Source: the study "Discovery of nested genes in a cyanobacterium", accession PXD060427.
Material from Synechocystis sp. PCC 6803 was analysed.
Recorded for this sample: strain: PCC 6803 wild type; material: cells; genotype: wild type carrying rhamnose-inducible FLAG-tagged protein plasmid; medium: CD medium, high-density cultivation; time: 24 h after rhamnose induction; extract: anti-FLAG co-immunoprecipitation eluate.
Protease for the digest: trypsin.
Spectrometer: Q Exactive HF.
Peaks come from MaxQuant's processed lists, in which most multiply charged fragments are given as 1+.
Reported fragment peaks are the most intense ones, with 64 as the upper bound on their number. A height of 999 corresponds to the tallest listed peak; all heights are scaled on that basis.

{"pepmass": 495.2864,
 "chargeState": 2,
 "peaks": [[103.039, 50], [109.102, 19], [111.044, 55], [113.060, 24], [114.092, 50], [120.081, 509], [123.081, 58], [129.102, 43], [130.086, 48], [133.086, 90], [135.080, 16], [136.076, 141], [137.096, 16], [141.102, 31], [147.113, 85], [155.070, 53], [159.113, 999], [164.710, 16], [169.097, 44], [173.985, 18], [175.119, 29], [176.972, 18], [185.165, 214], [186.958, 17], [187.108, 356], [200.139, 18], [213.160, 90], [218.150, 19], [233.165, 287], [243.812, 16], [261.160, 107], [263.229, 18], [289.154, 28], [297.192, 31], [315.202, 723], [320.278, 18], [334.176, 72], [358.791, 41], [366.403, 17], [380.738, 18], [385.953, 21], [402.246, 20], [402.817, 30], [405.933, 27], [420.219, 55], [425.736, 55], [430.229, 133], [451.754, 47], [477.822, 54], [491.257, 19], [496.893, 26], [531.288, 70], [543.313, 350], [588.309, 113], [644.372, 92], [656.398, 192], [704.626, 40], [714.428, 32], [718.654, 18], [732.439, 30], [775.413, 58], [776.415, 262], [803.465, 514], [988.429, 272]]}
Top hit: SVFIIDPAK - 99%
Elemental formula: C47H76N10O13
Error: -1.1 ppm
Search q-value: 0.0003
From protein: Rehydrin (slr1198, P73348)
Position in protein: 123-131
Species: Synechocystis sp.
Order taken from the database: S1-V2
Peak labels:
147.113	y1
218.150	y2
315.202	y3
430.229	y4
543.313	y5
656.398	y6
803.465	y7
187.108	b2
334.176	b3
129.102	y1-H2O
130.086	y1-NH3
200.139	y2-H2O
297.192	y3-H2O
169.097	b2-H2O
159.113	a2
233.165	int. FI-CO
261.160	int. FI
120.081	F immonium